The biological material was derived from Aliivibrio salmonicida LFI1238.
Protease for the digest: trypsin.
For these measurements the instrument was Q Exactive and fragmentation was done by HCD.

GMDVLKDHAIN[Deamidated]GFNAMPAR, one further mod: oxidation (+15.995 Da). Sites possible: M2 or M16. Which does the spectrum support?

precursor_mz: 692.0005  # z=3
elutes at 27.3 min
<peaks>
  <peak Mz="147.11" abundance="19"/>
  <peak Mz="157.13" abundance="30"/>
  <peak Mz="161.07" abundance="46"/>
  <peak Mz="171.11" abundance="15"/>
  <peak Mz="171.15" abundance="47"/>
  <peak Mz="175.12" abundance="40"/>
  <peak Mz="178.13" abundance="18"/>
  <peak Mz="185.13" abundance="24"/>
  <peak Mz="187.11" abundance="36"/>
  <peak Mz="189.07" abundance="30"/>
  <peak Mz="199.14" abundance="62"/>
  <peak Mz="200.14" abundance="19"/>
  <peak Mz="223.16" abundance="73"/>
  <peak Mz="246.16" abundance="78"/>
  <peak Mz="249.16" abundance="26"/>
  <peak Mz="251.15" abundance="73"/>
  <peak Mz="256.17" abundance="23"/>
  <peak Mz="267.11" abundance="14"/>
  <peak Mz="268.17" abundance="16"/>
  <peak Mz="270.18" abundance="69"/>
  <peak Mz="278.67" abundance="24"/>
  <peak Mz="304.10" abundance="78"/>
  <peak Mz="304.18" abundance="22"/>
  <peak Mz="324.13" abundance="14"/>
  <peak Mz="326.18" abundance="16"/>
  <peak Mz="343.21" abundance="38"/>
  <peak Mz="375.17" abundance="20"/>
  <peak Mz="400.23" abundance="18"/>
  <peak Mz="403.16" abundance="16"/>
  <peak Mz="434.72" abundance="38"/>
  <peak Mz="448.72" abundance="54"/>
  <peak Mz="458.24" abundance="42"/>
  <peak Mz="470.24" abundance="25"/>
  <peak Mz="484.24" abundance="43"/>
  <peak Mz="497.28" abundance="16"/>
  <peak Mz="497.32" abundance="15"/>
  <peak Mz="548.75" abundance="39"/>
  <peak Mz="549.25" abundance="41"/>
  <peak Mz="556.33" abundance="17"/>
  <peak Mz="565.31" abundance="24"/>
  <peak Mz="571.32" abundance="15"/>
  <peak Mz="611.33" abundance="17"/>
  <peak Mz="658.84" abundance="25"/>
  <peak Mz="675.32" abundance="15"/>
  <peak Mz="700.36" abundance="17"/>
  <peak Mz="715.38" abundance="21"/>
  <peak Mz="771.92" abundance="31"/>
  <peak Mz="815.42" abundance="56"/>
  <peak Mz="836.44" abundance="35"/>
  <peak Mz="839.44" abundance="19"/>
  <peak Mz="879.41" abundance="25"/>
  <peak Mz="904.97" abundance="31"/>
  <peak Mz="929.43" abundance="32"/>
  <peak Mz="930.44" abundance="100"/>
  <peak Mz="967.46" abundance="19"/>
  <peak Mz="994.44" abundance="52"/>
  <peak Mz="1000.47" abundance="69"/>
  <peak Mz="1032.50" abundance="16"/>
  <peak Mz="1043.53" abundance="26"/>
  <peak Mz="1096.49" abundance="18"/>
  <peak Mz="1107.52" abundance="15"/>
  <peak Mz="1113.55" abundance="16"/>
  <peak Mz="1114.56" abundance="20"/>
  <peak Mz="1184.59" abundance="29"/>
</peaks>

The modified site is M16, giving GMDVLKDHAIN[Deamidated]GFNAM[Oxidation]PAR. The evidence from b3 at 304.10, b8^2 at 448.72 and y9 at 994.44 fits M16 and not M2.

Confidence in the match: confident
Peak labels:
175.12	y1
246.16	y2
343.21	y3
675.32	y6
879.41	y8
994.44	y9
1107.52	y10
189.07	b2
304.10	b3
403.16	b4
448.72	b8^2
967.46	b9
484.24	b9^2
326.18	y3-NH3
497.28	y5-CH4SO
611.33	y6-CH4SO
815.42	y8-CH4SO
930.44	y9-CH4SO
1043.53	y10-CH4SO
1114.56	y11-CH4SO
1000.47	y18-NH3^2
161.07	a2
375.17	a4
324.13	int DHA